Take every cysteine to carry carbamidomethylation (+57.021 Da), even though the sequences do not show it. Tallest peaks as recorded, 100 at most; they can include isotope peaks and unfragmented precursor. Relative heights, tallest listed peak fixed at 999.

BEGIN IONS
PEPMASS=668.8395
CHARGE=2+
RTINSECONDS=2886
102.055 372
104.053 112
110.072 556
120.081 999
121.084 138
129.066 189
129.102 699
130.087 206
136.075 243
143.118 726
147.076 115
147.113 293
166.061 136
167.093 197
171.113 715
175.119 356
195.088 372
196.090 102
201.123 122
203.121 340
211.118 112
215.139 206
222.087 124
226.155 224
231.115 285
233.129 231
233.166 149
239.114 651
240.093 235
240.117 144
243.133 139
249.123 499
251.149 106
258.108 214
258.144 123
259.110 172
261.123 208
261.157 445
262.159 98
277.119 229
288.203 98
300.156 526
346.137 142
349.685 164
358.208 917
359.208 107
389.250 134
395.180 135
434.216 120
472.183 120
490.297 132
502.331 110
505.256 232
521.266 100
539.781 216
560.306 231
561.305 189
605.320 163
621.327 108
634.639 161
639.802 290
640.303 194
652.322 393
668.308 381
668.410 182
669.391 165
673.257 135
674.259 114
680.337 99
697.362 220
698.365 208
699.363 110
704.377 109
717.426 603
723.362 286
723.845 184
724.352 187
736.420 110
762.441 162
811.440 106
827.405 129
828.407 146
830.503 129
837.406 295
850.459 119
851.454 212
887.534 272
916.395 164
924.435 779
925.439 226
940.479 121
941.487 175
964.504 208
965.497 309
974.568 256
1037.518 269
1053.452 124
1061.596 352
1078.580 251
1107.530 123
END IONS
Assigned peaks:
y1+ +R	175.12
y3+ +CV	434.22
y4+ +A	505.26
y5+ +F	652.32
y6+ +A	723.36
y7+ +N	837.41
y8+ +S	924.44
y9+ +I	1037.52
b2+ +GI	171.11
b3+ +E	300.16
a2+	143.12
imm(E)	102.06
imm(F)	120.08
imm(F) iso1	121.08
y8+ iso1	925.44
First choice: GIEISNAFACVR (0.99)
Modified residues: only the fixed ones
Calculated monoisotopic mass: 1335.6605 Da
Mass error: +2.9 ppm
Protein: DZF domain-containing protein (PSYICH_LOCUS2487, A0A9P0G872)
Taxon: Psylliodes chrysocephalus
Precursor neutral mass: 1335.664 Da
Order not shown by the fragments: G1-I2, C10-V11
Apparently also in the isolation window: EFSSGISQLTLR (2+), giving b2+ 277.12, y2+ 288.20, y3+ 389.25, y4+ 502.33, y6+ 717.43, y8+ 887.53, y9+ 974.57, y10+ 1061.60

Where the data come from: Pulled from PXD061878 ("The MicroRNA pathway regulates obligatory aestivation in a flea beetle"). The sample was obtained from Psylliodes chrysocephalus. Whole bodies of four females pooled, urea/thiourea extraction, chloroform/methanol precipitation, trypsin digestion in RapiGest, C18 StageTip cleanup; nano-LC reversed phase on Q Exactive HF, data-dependent top-10 HCD, label-free quantification in MaxQuant. Conditions of this sample: material: whole body, adult females (pool of 4). Protein cleavage by trypsin. Precursors were fragmented using HCD.